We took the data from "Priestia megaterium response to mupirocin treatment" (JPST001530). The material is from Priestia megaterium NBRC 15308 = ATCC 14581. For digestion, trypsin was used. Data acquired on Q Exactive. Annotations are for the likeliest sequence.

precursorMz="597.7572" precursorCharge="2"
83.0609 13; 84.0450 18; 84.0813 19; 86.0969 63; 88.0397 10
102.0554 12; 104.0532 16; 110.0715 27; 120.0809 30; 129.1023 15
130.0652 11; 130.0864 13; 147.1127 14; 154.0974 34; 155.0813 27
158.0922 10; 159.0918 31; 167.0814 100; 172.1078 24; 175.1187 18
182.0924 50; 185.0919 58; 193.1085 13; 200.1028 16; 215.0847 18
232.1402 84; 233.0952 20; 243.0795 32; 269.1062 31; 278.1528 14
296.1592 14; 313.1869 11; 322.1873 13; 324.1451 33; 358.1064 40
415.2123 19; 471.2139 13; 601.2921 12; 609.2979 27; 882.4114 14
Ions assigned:
147.11  y1 +K
278.15  y2 +M
415.21  y3 +H
601.29  y4 +W
129.10  y1-H2O
130.09  y1-NH3
243.08  b2-H2O
358.11  b3-H2O
102.06  a1
233.10  a2
471.21  internal-FWH
84.05  immonium E-H2O
84.08  immonium K-NH3
88.04  immonium D
104.05  immonium M
110.07  immonium H
120.08  immonium F
159.09  immonium W
Peptide matches: {"EMDAFWHMK": 0.99}
Calculated monoisotopic mass: 1193.4998 Da
Intensity explained: 34%
Bond coverage: 4 of 8
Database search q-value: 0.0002
Order taken from the database: E1-F5